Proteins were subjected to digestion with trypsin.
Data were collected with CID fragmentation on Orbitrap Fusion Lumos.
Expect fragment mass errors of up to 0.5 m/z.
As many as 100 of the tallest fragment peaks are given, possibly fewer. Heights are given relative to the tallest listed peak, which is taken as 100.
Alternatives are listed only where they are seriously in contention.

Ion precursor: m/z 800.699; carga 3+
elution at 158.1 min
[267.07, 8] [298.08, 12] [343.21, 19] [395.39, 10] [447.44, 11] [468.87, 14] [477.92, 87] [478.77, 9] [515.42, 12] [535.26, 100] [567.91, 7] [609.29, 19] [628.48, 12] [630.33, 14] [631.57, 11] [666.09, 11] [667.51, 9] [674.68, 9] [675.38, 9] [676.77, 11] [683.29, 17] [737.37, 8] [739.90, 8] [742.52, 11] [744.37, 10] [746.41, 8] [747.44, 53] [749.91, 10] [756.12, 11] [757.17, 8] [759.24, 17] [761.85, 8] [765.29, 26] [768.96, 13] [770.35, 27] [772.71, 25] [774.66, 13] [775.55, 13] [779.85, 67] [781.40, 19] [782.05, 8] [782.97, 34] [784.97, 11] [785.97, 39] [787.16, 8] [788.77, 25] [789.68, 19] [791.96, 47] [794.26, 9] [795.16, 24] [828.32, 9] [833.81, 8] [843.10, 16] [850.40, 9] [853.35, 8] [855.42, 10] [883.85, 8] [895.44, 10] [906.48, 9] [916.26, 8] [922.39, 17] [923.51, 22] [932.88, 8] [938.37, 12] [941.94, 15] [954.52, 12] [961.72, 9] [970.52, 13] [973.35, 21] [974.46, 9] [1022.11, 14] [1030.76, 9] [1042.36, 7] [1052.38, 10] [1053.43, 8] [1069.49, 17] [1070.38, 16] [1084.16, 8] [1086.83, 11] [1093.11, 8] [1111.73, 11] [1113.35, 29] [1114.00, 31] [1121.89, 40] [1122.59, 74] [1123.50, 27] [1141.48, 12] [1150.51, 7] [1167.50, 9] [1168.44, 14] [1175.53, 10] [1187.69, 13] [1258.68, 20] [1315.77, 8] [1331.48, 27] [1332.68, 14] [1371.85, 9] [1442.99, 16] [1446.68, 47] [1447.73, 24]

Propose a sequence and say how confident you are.
[+229.1629]-ESYGQQFFDDFC[+57.0215]NTTRR - very high

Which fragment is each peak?
477.92 y(7)(2+); 535.26 y(8)(2+); 609.29 b(3); 630.33 y(5)-NH3; 739.90 y(11)(2+); 794.26 b(5); 922.39 b(6); 954.52 y(7); 1052.38 b(7)-NH3 or y(8)-NH3; 1069.49 b(7) or y(8); 1113.35 b(16)(2+); 1331.48 y(10) or b(9); 1446.68 b(10); 1447.73 b(10) iso1